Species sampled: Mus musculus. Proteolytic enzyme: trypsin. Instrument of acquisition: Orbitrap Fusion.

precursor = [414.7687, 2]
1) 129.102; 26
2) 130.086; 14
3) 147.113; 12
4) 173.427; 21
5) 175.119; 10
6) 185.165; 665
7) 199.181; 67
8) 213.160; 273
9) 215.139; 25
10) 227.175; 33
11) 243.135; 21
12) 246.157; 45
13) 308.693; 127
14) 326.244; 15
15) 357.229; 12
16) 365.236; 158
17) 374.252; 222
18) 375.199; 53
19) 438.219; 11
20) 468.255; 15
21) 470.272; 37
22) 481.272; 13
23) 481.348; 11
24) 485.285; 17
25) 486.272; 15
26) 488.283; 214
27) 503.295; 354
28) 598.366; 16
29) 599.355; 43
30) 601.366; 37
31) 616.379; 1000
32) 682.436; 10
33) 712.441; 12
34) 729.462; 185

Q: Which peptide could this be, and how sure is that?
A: VLLEARK
Estimated probability: 0.99

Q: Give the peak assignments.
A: [(129.102, "y1-18"), (130.086, "y1-17"), (147.113, "y1"), (185.165, "a2"), (199.181, "internal LL-28"), (213.160, "b2"), (215.139, "internal LE-28"), (227.175, "internal LL"), (243.135, "internal LE"), (308.693, "y5(2+)"), (326.244, "b3"), (357.229, "y3-17"), (365.236, "y6(2+)"), (374.252, "y3"), (470.272, "internal LEAR"), (485.285, "y4-18"), (486.272, "y4-17"), (503.295, "y4"), (598.366, "y5-18"), (599.355, "y5-17"), (616.379, "y5"), (712.441, "y6-17"), (729.462, "y6")]

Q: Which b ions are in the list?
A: b2 and b3.